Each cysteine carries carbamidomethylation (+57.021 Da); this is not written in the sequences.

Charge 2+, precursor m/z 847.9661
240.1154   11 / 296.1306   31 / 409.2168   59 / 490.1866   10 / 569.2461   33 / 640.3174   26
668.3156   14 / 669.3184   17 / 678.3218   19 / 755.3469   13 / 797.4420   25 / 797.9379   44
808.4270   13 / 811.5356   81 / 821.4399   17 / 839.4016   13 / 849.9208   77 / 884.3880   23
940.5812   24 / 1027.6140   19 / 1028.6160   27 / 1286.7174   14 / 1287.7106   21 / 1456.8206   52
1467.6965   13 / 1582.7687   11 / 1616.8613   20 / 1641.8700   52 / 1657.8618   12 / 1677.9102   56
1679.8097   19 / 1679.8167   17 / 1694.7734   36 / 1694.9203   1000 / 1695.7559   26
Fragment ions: 811.5356 y7+, 940.5812 y8+, 1027.6140 y9+, 1286.7174 y11+, 1456.8206 y13+, 797.4420 y14++, 296.1306 b3+, 409.2168 b4+, 569.2461 b5+, 668.3156 b6+, 755.3469 b7+, 884.3880 b8+, 640.3174 a6+, 1694.9203 prec+, 797.9379 y14++ isotope, 1287.7106 y11+ isotope
Leading candidate: THGICVSEPLTLIVR
Reliability: 99%
Competing matches: none
Theoretical neutral mass: 1693.9185 Da | Error: -0.5 ppm | Intensity explained: 76% | Bond coverage: 8 of 14 | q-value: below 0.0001 | Precursor neutral mass: 1693.918 Da | Order not shown by the fragments: P9-R15

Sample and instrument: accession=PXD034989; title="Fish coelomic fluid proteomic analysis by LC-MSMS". The digest was prepared with trypsin. These spectra were measured on timsTOF Pro.